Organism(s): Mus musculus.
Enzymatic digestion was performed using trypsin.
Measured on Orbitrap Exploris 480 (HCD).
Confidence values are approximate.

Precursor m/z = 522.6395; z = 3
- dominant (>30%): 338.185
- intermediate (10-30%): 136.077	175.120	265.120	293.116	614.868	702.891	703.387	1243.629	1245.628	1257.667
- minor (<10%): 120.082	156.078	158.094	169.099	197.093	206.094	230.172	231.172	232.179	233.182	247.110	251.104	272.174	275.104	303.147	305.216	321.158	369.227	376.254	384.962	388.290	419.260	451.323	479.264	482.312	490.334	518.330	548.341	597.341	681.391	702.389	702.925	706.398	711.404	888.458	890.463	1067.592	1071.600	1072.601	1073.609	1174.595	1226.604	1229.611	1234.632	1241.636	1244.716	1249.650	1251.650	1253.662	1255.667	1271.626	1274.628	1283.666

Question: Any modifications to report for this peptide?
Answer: Yes, the peptide bears a TMTpro tag on the N-terminus and a TMTpro tag on K4.

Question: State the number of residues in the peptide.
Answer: Number of residues: 7.

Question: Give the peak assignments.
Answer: 175.120 = y1, 338.185 = y2, 419.260 = b1, 518.330 = b2, 681.391 = b3, 614.868 = b5(2+), 158.094 = y1-NH3, 321.158 = y2-NH3, 490.334 = a2, 548.341 = int(K[TMTpro]D), 711.404 = int(YK[TMTpro]D), 136.077 = Y immonium, 305.216 = cleaved tag

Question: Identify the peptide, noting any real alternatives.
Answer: [TMTpro]-NVYK[TMTpro]DYR [probable]

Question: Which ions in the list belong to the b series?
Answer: b1, b2, b3 and b5.